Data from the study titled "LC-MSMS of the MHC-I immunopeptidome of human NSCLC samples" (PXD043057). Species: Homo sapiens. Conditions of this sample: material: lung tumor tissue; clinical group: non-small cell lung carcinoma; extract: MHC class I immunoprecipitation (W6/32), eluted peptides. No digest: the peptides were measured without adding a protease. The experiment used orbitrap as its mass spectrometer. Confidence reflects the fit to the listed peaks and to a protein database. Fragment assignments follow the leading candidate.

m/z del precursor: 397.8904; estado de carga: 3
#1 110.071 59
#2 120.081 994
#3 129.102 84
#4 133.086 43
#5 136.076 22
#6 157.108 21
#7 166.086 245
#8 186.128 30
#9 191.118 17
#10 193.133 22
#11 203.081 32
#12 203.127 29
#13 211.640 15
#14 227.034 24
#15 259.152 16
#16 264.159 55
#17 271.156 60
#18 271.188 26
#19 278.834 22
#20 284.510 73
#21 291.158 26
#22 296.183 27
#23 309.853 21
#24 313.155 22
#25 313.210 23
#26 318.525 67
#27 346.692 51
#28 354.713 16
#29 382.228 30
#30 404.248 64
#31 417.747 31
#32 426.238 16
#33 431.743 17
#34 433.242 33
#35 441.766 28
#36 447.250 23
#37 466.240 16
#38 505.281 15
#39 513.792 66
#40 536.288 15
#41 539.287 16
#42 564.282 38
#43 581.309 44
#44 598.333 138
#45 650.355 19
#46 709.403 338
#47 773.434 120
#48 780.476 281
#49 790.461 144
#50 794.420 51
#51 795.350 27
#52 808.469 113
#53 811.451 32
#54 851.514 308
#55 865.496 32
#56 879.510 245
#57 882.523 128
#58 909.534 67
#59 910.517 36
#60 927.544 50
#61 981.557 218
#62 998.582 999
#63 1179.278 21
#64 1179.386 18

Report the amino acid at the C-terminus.
Phenylalanine, written F.

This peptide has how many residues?
9 residues in total.

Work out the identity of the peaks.
imm H	110.071
imm F	120.081
b2++	157.108
y1	166.086
b4++	291.158
b2-NH3	296.183
y2	313.155
b2	313.210
b5-NH3++	346.692
b7-NH3++	431.743
b3-NH3	433.242
b8-NH3++	505.281
b8++	513.792
b4-NH3	564.282
b4	581.309
b5	709.403
a6	780.476
b6-H2O	790.461
b6	808.469
a7	851.514
b7	879.510

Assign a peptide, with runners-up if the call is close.
1. RRHMKVAFF (99%)

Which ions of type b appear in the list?
b2, b4, b5, b6, b7 and b8.

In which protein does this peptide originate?
Mitofusin-1 (MFN1, Q8IWA4), residues 73 to 81; the same sequence is also encoded elsewhere (other genes: 1).

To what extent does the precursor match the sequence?
Theory gives m/z 397.8904; the error is then -0.1 ppm.

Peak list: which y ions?
y1 and y2.